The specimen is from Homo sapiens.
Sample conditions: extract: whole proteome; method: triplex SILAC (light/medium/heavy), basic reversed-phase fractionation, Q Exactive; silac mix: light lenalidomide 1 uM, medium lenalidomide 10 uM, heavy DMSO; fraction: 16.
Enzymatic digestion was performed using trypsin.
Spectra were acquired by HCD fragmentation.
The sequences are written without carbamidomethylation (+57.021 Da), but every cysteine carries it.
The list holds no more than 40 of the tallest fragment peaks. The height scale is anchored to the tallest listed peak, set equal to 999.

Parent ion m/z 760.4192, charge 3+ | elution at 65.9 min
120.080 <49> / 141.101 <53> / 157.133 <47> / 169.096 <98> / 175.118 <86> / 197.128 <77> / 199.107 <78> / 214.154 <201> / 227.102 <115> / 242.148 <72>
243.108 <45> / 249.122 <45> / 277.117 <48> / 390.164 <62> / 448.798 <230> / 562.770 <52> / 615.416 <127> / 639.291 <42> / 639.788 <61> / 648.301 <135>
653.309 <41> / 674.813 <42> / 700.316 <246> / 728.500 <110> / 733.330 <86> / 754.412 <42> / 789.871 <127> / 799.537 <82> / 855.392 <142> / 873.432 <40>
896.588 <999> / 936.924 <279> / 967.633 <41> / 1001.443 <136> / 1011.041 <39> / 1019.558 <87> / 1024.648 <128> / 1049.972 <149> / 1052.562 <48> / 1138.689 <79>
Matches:
1. QIANTKGNENANGAPAITLLIR - 0.90
Intensity explained: 58%
Bond coverage: 9 of 21
Protein match: FACT complex subunit SPT16 (SUPT16H, Q9Y5B9)
Peak annotations: internal-AP-28 (141.101), internal-AP (169.096), y1 (175.118), a2 (214.154), b2 (242.148), internal-ANG (243.108), y8(2+) (448.798), b11-17(2+) (562.770), y5 (615.416), b13-17(2+) (648.301), y6 (728.500), precursor-18(3+) (754.412), y7 (799.537), y8 (896.588), y9 (967.633), y20-17(2+) (1011.041), y20(2+) (1019.558), y10 (1024.648), y11 (1138.689)